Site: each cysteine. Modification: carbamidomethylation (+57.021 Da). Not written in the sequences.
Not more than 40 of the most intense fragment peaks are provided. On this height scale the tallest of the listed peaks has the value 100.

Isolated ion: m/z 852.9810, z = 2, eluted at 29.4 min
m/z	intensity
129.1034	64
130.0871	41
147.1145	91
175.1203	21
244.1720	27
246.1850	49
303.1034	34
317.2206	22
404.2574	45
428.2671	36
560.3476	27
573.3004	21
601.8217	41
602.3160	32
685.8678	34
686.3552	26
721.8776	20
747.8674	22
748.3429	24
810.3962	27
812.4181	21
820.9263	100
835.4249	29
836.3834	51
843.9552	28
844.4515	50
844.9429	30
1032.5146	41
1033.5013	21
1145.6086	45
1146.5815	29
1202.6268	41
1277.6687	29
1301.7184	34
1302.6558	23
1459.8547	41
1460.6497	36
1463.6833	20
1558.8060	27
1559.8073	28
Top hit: TGLRPGTEYGIGVSAVK
Confidence: almost certain
Modifications: none
Calculated monoisotopic mass: 1703.9206 Da
Precursor mass error: +15.7 ppm
Intensity explained: 62%
Backbone bonds with an ion: 9 of 16
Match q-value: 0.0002
Protein: Tenascin (TNC, P24821)
Position in protein: 953-969
Measured neutral mass: 1703.947 Da
Termini: one end was not made by the enzyme
Order not fixed by the main ion series: T1-R4, P5-E8, Y9-G10
Fragment matches: {"147.1145": "y1", "246.1850": "y2", "317.2206": "y3", "404.2574": "y4", "560.3476": "y6", "1277.6687": "y13", "428.2671": "b4", "812.4181": "b8", "1032.5146": "b10", "1145.6086": "b11", "573.3004": "b11 2+", "1202.6268": "b12", "601.8217": "b12 2+", "1301.7184": "b13", "1558.8060": "b16", "129.1034": "y1-H2O", "130.0871": "y1-NH3", "685.8678": "b14-H2O 2+", "686.3552": "b14-NH3 2+", "721.8776": "b15-NH3 2+", "244.1720": "a3", "843.9552": "precursor-H2O 2+", "844.4515": "precursor-NH3 2+", "1559.8073": "b16 iso1"}

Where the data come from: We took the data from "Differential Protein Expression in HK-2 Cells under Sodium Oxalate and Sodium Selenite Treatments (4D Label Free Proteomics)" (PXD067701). The biological source of the sample is Homo sapiens. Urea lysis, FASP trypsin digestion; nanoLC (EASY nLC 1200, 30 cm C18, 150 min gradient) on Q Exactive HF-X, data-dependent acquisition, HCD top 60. The sample: strain: HK-2; material: cells. Enzyme used for proteolysis: trypsin. Precursors were fragmented using HCD.